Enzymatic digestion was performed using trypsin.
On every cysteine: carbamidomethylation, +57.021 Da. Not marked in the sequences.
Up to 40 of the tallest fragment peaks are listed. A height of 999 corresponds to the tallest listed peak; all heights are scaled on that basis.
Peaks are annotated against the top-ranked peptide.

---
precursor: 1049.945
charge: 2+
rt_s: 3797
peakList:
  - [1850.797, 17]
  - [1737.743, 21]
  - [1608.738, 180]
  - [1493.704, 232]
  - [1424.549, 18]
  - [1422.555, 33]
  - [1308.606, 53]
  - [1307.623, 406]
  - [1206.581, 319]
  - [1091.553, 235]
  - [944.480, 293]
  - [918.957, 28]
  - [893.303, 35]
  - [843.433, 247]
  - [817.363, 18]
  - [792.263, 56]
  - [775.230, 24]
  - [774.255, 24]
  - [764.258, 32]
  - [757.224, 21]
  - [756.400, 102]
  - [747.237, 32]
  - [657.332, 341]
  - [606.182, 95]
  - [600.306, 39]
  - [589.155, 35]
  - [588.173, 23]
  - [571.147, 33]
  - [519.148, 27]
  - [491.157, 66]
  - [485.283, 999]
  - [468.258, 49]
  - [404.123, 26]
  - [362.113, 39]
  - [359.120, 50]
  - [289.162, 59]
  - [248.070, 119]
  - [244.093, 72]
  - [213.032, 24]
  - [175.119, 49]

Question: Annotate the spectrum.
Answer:
y1 175.119
internal-NE 244.093
b2 248.070
y2 289.162
internal-NED 359.120
b3 362.113
internal-CNE 404.123
y4-NH3 468.258
y4 485.283
b4 491.157
internal-CNED 519.148
b5-H2O 588.173
b5-NH3 589.155
y5 600.306
b5 606.182
y6 657.332
y7 756.400
b6-H2O 774.255
b6-NH3 775.230
b6 792.263
y8 843.433
b7 893.303
y9 944.480
y10 1091.553
y11 1206.581
y12 1307.623
b12-H2O 1424.549
y13 1493.704
y14 1608.738

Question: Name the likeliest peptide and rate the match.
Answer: {"SCNEDWTDFTSVGDPVNR": "99%"}

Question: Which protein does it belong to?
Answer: DUF7136 domain-containing protein (SMACR_09585, A0A8S8ZF28), residues 128 to 145.

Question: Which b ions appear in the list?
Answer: b2, b3, b4, b5, b6 and b7.

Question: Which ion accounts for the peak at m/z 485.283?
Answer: m/z 485.283: y4, the last 4 residues (PVNR), charge 1+.

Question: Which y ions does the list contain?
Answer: y1, y2, y4, y5, y6, y7, y8, y9, y10, y11, y12, y13 and y14.